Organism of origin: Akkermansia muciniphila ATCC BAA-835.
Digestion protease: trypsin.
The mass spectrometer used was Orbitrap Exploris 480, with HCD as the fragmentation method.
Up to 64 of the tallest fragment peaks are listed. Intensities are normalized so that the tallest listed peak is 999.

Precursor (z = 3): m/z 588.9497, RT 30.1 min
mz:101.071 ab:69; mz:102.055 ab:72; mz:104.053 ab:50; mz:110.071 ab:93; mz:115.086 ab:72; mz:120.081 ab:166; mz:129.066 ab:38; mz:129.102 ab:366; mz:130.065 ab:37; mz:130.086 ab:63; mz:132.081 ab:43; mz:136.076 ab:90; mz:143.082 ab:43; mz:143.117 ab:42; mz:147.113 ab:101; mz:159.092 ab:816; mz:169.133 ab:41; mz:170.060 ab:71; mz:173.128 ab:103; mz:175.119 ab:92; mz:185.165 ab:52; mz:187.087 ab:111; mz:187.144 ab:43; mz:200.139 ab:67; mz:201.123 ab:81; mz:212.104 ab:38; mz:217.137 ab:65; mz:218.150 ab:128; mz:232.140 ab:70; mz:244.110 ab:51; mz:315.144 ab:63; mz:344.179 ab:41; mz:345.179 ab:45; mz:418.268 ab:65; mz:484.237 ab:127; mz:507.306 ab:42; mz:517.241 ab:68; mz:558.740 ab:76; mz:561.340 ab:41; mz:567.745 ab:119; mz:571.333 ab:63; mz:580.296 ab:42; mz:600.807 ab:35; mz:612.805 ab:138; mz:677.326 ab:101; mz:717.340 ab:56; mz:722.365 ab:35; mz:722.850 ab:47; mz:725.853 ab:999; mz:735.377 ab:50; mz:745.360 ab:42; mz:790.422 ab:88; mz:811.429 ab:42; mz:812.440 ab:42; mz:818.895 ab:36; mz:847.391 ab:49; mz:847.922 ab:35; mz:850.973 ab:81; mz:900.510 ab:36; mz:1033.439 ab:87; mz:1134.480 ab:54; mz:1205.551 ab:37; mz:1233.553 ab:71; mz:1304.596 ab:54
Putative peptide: AGWPEFREMQDTVAK [99%]
Error: -1.6 ppm
Share of listed intensity explained: 59%
Backbone bonds with an ion: 7 of 14
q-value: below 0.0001
Stretches of unproven order: A1-G2, F6-D11, T12-V13
Peak labels:
725.85,y12^2
159.09,imm(W)
129.10,y1-H2O
120.08,imm(F)
612.81,y10^2
218.15,y2
484.24,y12^3
677.33,y11^2
147.11,y1
201.12,y2-NH3
102.06,imm(E)
101.07,a2
200.14,y2-H2O
418.27,y4
130.09,y1-NH3
315.14,b3
717.34,y12-NH3^2
244.11,internal GW
104.05,imm(M)
129.07,b2
818.90,y13^2